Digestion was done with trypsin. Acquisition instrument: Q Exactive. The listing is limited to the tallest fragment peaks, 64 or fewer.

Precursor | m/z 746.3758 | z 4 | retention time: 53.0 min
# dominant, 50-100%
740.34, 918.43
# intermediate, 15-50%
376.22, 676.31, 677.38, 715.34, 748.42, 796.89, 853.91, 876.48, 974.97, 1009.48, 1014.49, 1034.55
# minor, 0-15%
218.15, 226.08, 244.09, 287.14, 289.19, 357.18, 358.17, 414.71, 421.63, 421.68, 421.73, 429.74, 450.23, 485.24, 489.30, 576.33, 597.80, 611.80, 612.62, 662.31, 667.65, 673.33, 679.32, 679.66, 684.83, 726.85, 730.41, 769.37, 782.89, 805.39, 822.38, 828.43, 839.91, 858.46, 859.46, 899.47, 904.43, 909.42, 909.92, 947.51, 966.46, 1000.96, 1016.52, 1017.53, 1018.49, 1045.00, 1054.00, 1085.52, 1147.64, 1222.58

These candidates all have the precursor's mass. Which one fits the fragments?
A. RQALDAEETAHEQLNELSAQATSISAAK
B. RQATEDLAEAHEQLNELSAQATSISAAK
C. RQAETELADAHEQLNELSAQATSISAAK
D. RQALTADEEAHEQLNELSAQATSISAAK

C, namely RQAETELADAHEQLNELSAQATSISAAK.

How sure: 99%
Peak assignments:
y2	218.15
int(NE-18)	226.08
int(NE)	244.09
int(SAQ)	287.14
y3	289.19
int(LNE)	357.18
b6^2+	358.17
y4	376.22
b7^2+	414.71
y9-18^2+	429.74
b8^2+	450.23
b4	485.24
y5	489.30
y6	576.33
b11^2+	611.80
b16^3+	612.62
b12^2+	676.31
y7	677.38
b18^3+	679.32
b18^3+ isotope	679.66
b6	715.34
y8-18	730.41
b13^2+	740.34
y8	748.42
b21^3+	769.37
b14^2+	796.89
b7	828.43
b15^2+	853.91
y9-18	858.46
y9-17	859.46
y9	876.48
b16-18^2+	909.42
b16-17^2+	909.92
b16^2+	918.43
y10	947.51
b17-17^2+	966.46
b17^2+	974.97
b18-18^2+	1009.48
b9	1014.49
y11-18	1016.52
y11-17	1017.53
b18^2+	1018.49
y11	1034.55
b19-18^2+	1045.00
b19^2+	1054.00
b10	1085.52
y12	1147.64
b11	1222.58